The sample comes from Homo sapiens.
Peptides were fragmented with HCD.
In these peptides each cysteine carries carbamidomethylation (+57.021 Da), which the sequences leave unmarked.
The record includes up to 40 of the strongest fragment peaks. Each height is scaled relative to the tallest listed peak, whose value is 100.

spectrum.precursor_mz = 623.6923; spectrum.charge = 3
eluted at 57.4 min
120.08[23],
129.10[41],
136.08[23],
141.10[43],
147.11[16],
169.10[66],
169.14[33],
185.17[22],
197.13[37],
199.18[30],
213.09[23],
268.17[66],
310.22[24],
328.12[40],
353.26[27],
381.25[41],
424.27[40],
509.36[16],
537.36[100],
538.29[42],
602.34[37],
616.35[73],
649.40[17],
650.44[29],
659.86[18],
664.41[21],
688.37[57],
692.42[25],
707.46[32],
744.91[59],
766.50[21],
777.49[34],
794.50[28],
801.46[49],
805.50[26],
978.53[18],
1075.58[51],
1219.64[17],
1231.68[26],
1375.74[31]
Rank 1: none found
Observed mass: 1868.055 Da